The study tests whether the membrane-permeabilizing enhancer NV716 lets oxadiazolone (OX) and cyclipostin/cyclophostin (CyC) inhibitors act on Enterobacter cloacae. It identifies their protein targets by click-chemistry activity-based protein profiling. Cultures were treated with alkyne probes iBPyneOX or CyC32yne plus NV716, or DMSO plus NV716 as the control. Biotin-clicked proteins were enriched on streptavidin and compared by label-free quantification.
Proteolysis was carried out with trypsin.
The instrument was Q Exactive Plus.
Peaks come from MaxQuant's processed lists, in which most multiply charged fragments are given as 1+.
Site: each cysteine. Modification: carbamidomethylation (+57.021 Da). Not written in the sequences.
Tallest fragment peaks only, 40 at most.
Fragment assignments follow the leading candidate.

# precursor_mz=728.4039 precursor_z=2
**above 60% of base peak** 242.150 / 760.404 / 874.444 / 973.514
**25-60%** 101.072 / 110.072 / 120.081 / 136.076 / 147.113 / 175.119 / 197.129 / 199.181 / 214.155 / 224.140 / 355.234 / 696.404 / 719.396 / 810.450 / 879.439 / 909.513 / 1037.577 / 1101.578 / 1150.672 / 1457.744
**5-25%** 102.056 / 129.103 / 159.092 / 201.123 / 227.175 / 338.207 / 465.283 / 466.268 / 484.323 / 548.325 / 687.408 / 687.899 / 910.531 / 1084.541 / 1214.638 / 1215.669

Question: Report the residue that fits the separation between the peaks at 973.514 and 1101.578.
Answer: Observed difference: 128.064. Matching residue: glutamine (Q). Residue mass: 128.059.

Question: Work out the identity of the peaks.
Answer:
242.150 → b2
760.404 → y6
874.444 → y7
973.514 → y8
214.155 → a2
810.450 → y7-CH4SO
1037.577 → y9-CH4SO
199.181 → int(LI-CO)
1101.578 → y9
696.404 → b6
355.234 → b3
101.072 → a1
909.513 → y8-CH4SO
175.119 → y1
719.396 → prec-H2O^2
224.140 → b2-H2O
338.207 → b3-NH3
227.175 → int(LI)
1084.541 → y9-NH3
548.325 → y4
465.283 → b4-H2O
466.268 → b4-NH3
484.323 → y4-CH4SO

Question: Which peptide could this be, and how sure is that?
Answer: QLIQVNPDILM(+15.99)R
Confidence: high

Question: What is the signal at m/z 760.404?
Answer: At m/z 760.404: y6, corresponding to the last 6 residues (PDILMR), charge 1+.

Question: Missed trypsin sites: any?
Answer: Missed cleavages: none.

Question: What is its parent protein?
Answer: Catabolite activator protein (crp, A0A094XFJ0), residues 105 to 116.